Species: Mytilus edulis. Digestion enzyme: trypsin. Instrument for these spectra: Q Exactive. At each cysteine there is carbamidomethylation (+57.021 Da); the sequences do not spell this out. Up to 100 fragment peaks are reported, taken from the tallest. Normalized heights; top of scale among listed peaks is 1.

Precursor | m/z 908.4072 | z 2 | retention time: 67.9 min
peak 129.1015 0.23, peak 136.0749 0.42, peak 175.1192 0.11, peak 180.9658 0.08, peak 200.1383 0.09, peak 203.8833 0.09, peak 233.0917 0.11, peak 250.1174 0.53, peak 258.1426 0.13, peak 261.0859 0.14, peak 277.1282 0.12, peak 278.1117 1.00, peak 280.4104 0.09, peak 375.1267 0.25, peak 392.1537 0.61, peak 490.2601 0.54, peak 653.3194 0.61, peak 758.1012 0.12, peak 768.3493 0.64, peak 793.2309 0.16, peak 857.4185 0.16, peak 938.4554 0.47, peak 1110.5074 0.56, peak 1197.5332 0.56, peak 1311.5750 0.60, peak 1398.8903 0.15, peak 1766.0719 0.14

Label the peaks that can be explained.
490.26 (y4) | 653.32 (y5) | 768.35 (y6) | 938.46 (y8) | 1110.51 (y10) | 1197.53 (y11) | 1311.58 (y12) | 278.11 (b2) | 392.15 (b3) | 129.10 (y1-H2O) | 258.14 (y2-NH3) | 261.09 (b2-NH3) | 375.13 (b3-NH3) | 250.12 (a2) | 136.07 (imm Y)

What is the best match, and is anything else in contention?
NYNLNSGDGIDYSQQK
How sure: very high